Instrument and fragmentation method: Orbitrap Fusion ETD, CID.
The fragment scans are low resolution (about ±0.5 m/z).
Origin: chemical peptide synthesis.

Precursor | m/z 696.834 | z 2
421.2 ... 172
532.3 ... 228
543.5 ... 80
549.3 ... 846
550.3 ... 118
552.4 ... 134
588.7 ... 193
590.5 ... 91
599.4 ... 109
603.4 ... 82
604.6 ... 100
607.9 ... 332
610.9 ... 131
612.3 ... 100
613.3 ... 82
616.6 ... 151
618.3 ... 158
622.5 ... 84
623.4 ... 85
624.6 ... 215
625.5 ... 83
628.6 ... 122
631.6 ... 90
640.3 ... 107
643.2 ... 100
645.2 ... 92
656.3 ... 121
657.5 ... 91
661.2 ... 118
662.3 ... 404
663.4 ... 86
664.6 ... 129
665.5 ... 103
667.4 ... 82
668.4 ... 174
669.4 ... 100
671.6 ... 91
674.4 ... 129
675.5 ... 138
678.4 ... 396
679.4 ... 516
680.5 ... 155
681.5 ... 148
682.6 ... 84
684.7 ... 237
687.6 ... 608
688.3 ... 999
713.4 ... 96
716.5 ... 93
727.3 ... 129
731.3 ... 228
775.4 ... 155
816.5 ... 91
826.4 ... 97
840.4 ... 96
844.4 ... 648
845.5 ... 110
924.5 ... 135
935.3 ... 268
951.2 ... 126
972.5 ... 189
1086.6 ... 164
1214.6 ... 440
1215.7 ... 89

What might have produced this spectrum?
SEIQC[+57.0215]IIKNQC[+57.0215]
Probability correct: 99%

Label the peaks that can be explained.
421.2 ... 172 y3
532.3 ... 228 y8++ or y4-NH3
543.5 ... 80 unknown
549.3 ... 846 y4
550.3 ... 118 y4 isotope
552.4 ... 134 unknown
588.7 ... 193 unknown
590.5 ... 91 unknown
599.4 ... 109 unknown
603.4 ... 82 unknown
604.6 ... 100 unknown
607.9 ... 332 b10++
610.9 ... 131 unknown
612.3 ... 100 unknown
613.3 ... 82 unknown
616.6 ... 151 unknown
618.3 ... 158 b5
622.5 ... 84 unknown
623.4 ... 85 unknown
624.6 ... 215 unknown
625.5 ... 83 unknown
628.6 ... 122 unknown
631.6 ... 90 unknown
640.3 ... 107 unknown
643.2 ... 100 unknown
645.2 ... 92 unknown
656.3 ... 121 unknown
657.5 ... 91 unknown
661.2 ... 118 unknown
662.3 ... 404 y5
663.4 ... 86 y5 isotope
664.6 ... 129 unknown
665.5 ... 103 unknown
667.4 ... 82 unknown
668.4 ... 174 unknown
669.4 ... 100 unknown
671.6 ... 91 unknown
674.4 ... 129 unknown
675.5 ... 138 unknown
678.4 ... 396 unknown
679.4 ... 516 unknown
680.5 ... 155 unknown
681.5 ... 148 unknown
682.6 ... 84 unknown
684.7 ... 237 unknown
687.6 ... 608 p-H2O++
688.3 ... 999 unknown
713.4 ... 96 b6-H2O
716.5 ... 93 unknown
727.3 ... 129 unknown
731.3 ... 228 b6
775.4 ... 155 y6
816.5 ... 91 unknown
826.4 ... 97 b7-H2O
840.4 ... 96 unknown
844.4 ... 648 b7
845.5 ... 110 b7 isotope
924.5 ... 135 unknown
935.3 ... 268 y7
951.2 ... 126 unknown
972.5 ... 189 b8
1086.6 ... 164 b9
1214.6 ... 440 b10
1215.7 ... 89 b10 isotope

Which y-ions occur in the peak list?
y3, y4, y5, y6 and y7.

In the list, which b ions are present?
b5, b6, b7, b8, b9 and b10.

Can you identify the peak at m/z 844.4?
The peak at m/z 844.4 is assigned to b7, which represents the first 7 residues (SEIQCII), charge 1+.